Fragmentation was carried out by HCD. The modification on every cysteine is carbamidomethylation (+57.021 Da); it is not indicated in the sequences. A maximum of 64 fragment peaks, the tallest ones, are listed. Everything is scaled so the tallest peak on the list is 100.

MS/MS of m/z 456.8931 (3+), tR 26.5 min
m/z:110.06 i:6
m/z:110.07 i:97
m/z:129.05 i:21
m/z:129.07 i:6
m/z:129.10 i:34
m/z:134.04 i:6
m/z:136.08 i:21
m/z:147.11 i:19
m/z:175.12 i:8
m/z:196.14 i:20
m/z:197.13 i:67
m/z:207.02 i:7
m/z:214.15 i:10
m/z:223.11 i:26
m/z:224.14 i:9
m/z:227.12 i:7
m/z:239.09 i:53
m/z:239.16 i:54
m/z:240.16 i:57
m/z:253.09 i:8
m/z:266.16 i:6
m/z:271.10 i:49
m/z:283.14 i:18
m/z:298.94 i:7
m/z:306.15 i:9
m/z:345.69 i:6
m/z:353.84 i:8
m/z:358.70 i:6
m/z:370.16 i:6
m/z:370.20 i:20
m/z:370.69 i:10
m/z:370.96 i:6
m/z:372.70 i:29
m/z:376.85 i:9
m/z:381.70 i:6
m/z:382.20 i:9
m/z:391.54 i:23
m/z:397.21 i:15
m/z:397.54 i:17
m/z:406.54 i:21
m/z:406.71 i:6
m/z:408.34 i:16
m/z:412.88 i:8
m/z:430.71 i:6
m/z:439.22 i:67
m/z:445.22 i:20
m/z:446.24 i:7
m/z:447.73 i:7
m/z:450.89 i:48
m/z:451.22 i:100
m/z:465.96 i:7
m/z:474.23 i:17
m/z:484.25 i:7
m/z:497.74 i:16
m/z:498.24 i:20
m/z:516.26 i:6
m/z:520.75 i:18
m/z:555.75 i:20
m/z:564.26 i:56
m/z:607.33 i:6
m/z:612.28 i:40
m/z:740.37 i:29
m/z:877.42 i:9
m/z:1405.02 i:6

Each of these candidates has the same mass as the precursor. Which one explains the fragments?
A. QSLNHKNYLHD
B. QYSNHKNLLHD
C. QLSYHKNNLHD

Choose C, QLSYHKNNLHD.

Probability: 99%
Marked peaks:
110.07,immonium H
134.04,y1+
136.08,immonium Y
214.15,a2+
224.14,b2-H2O+
253.09,y2-H2O+
266.16,int HK
271.10,y2+
306.15,b5-H2O++
370.20,b6-H2O++
370.69,y6++
430.71,y7-NH3++
439.22,y7++
450.89,prec-H2O+++
451.22,prec-NH3+++
474.23,b4-H2O+
484.25,b8-H2O++
516.26,int SYHK
520.75,y8++
555.75,y9-NH3++
564.26,y9++
612.28,y5+
740.37,y6+
877.42,y7+